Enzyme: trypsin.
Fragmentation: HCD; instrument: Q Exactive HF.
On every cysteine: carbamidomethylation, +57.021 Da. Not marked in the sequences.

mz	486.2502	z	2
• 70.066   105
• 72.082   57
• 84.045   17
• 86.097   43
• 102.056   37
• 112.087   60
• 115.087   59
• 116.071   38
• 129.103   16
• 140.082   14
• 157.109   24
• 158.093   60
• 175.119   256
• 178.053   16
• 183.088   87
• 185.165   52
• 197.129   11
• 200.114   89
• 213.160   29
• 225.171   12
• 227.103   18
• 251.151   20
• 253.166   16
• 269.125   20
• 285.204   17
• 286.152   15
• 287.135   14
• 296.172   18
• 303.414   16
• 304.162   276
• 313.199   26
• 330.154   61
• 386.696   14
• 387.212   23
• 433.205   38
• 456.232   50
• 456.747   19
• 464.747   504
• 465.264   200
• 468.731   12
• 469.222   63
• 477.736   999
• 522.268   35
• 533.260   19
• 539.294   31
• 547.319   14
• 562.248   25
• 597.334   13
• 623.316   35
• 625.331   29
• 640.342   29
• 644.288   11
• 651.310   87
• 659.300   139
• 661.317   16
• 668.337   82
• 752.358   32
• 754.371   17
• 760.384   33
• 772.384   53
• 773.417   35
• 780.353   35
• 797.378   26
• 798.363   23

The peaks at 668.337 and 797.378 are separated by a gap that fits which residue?
A difference of 129.041 is observed; it matches glutamate (E), residue mass 129.043.

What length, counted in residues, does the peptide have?
A total of 7 residues.

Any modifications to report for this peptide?
Affirmative: carbamylation on the N-terminus.

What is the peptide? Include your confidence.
{"[Carbamyl]-RLPEEER": "high, 90%"}

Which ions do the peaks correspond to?
y1 +R at 175.119 | y2 +E at 304.162 | y3 +E at 433.205 | y4 +E at 562.248 | y5 +P at 659.300 | y5²⁺ at 330.154 | y6 +L at 772.384 | y6²⁺ at 386.696 | b1 +[Carbamyl]-R at 200.114 | b2 +L at 313.199 | b4 +PE at 539.294 | b5 +E at 668.337 | b6 +E at 797.378 | y1-H2O at 157.109 | y1-NH3 at 158.093 | y2-H2O at 286.152 | y2-NH3 at 287.135 | y6-H2O at 754.371 | b2-NH3 at 296.172 | b4-NH3 at 522.268 | b5-NH3 at 651.310 | b6-NH3 at 780.353 | a2 at 285.204 | a5 at 640.342 | prec-NH3²⁺ at 477.736 | int. PE at 227.103 | imm P at 70.066 | imm E-H2O at 84.045 | imm L/I at 86.097 | imm E at 102.056 | imm R-NH3 at 112.087

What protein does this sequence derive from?
Chlorite dismutase (cld, A0A0S4KKY5), residues 31 to 37.

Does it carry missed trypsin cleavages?
The chain stayed uncut after R1, which makes 1.

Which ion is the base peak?
The m/z 477.736 peak is prec-NH3²⁺, meaning the whole peptide after loss of ammonia.

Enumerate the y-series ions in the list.
y1, y2, y3, y4, y5 and y6.